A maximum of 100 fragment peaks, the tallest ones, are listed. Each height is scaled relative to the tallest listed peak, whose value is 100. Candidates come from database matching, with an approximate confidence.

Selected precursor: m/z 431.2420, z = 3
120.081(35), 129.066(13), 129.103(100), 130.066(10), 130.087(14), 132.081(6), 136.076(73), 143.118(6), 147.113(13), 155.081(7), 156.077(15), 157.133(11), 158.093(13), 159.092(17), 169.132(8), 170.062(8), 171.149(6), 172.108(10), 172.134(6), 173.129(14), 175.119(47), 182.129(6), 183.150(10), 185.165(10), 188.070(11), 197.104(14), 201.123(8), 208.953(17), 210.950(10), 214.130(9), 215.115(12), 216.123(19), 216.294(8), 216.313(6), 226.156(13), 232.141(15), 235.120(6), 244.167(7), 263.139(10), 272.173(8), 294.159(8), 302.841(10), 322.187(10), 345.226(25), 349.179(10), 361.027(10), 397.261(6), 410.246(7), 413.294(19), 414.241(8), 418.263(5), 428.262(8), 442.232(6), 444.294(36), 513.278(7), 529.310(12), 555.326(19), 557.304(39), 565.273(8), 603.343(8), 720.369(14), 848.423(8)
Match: GRLTEYQVIGR (0.99)
PTMs: none; Chemical formula: C56H94N18O17; Backbone bonds with an ion: 8 of 10; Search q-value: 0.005; Neutral mass: 1290.704 Da
Peak labels:
mz,ion
136.076,imm(Y)
158.093,y1-NH3
175.119,y1
197.104,b2-NH3
214.130,b2
215.115,y2-NH3
232.141,y2
345.226,y3
410.246,b4-H2O
428.262,b4
444.294,y4
529.310,a5
555.326,y5-NH3
557.304,b5
720.369,b6
848.423,b7

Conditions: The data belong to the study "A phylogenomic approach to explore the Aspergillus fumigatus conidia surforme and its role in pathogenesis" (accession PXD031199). Sample conditions: material: conidial surface peptides (trypsin shaving); medium: potato dextrose agar. Cleaved with trypsin. The instrument was Q Exactive HF.